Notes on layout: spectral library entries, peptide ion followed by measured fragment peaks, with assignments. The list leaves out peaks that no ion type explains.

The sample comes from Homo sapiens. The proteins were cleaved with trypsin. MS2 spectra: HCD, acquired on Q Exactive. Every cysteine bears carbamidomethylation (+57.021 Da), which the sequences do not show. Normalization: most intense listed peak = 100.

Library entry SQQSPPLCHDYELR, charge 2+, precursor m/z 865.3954
175.118 Th, 19 (y1); 198.086 Th, 7 (b2-H2O); 199.070 Th, 11 (b2-NH3); 216.097 Th, 44 (b2)
288.202 Th, 22 (y2); 308.196 Th, 6 (int(PPL)); 327.129 Th, 7 (b3-NH3); 344.156 Th, 10 (b3)
431.189 Th, 8 (b4); 580.308 Th, 26 (y4); 601.782 Th, 17 (y9++); 602.284 Th, 20 (y9++ M+1)
650.308 Th, 100 (y10++); 693.828 Th, 5 (y11++); 695.336 Th, 10 (y5); 720.314 Th, 9 (int(PPLCHD))
749.341 Th, 9 (y12-NH3++); 832.390 Th, 20 (y6); 992.424 Th, 24 (y7); 1105.505 Th, 9 (y8)
1202.554 Th, 49 (y9); 1299.610 Th, 83 (y10); 1386.639 Th, 28 (y11); 1514.710 Th, 9 (y12)
Confidence: fairly confident, 90%

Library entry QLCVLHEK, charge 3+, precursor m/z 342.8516
72.081 Th, 47 (imm(V)); 84.045 Th, 34 (imm(E-H2O)); 84.081 Th, 29 (imm(K-NH3)); 86.097 Th, 100 (imm(L/I))
101.071 Th, 7 (a1); 110.071 Th, 55 (imm(H)); 129.102 Th, 20 (y1-H2O); 130.086 Th, 10 (y1-NH3)
133.043 Th, 56 (imm(C(cam))); 147.112 Th, 15 (y1); 207.110 Th, 9 (y3++); 223.154 Th, 8 (int(LH-CO))
224.139 Th, 17 (b2-H2O); 225.122 Th, 9 (b2-NH3); 232.111 Th, 54 (int(CV-CO)); 239.114 Th, 11 (int(HE-CO))
249.097 Th, 7 (int(HE-H2O)); 251.150 Th, 32 (int(LH)); 258.144 Th, 29 (y2-H2O); 260.107 Th, 9 (int(CV))
263.651 Th, 7 (y4++); 267.108 Th, 42 (int(HE)); 276.154 Th, 22 (y2); 313.185 Th, 6 (y5++)
336.846 Th, 10 (precursor-H2O+++); 350.217 Th, 6 (int(VLH)); 373.188 Th, 6 (int(LCV)); 380.192 Th, 17 (int(LHE))
384.167 Th, 29 (b3-H2O); 384.690 Th, 13 (y6-NH3++); 385.147 Th, 10 (b3-NH3); 393.200 Th, 10 (y6++)
395.200 Th, 6 (y3-H2O); 413.213 Th, 45 (y3); 483.239 Th, 13 (b4-H2O); 526.297 Th, 35 (y4)
625.359 Th, 9 (y5); 785.391 Th, 5 (y6)
Confidence: confident, 99%